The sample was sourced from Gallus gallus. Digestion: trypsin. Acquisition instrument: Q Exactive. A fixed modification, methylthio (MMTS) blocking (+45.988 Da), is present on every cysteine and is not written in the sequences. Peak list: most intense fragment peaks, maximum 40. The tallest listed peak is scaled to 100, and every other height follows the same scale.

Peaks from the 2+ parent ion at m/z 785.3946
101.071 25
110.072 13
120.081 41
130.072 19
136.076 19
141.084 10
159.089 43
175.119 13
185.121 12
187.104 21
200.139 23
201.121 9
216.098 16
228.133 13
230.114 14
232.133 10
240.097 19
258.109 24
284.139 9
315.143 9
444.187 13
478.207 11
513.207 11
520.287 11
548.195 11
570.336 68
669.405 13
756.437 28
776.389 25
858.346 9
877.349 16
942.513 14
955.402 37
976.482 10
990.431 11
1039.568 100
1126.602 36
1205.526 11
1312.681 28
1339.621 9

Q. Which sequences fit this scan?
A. QEWSPWSVPQIGR
Confidence: firm
Next best: n/a

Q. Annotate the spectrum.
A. 175.12 (y1+) | 570.34 (y5+) | 669.41 (y6+) | 756.44 (y7+) | 942.51 (y8+) | 1039.57 (y9+) | 520.29 (y9++) | 1126.60 (y10+) | 1312.68 (y11+) | 258.11 (b2+) | 444.19 (b3+) | 240.10 (b2-H2O+) | 513.21 (b4-H2O+) | 101.07 (a1+) | 230.11 (a2+) | 776.39 (parent-H2O++) | 284.14 (int. PW)